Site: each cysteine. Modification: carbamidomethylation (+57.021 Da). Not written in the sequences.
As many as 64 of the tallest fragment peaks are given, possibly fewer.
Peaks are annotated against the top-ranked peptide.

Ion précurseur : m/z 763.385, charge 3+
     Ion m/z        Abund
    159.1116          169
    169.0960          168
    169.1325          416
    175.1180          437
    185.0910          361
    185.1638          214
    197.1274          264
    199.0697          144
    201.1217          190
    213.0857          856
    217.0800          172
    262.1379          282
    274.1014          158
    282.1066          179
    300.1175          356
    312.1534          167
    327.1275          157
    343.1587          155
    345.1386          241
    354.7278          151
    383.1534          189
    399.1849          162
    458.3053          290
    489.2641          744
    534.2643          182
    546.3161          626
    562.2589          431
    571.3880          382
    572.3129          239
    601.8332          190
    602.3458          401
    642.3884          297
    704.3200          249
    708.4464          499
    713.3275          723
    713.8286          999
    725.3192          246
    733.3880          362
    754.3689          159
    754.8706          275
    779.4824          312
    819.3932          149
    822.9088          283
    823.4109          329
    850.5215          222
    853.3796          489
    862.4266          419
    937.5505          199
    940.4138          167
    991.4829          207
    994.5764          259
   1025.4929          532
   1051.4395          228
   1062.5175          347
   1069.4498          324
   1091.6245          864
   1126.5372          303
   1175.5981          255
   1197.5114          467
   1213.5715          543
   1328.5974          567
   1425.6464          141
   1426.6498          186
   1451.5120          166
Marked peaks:
- 175.1180: y1
- 458.3053: y4
- 571.3880: y5
- 708.4464: y6
- 354.7278: y6++
- 779.4824: y7
- 850.5215: y8
- 937.5505: y9
- 994.5764: y10
- 1091.6245: y11
- 546.3161: y11++
- 562.2589: b5
- 725.3192: b6
- 853.3796: b7
- 940.4138: b8
- 1069.4498: b9
- 1197.5114: b10
- 601.8332: y12-NH3++
- 1051.4395: b9-H2O
- 534.2643: a5
- 327.1275: int. QSE-H2O
- 345.1386: int. QSE
Peptide candidates: {"[Gln->pyro-Glu]-QAIEHYQSEQPGSAAHLALVR": 0.99}
Theoretical neutral mass: 2287.1345 Da
Share of listed intensity explained: 35%
Taxon: Sparus aurata
Residues whose order the peaks leave open: Q1-H5, A18-V20
Looks chimeric with: VPDSTYEMIGGLDK/2 at m/z 762.87, with b2 197.1274, y2 262.1379, b3 312.1534, b4 399.1849, y5 489.2641, y6 602.3458, y7 733.3880, y8 862.4266, y9 1025.4929, y10 1126.5372, y11 1213.5715, y12 1328.5974, y13 1425.6464

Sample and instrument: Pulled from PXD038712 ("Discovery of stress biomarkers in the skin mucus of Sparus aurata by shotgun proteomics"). Origin (species): Sparus aurata. Experimental condition: material: skin mucus; treatment: hypoxia. Proteolysis: trypsin. The measurements were made on Q Exactive.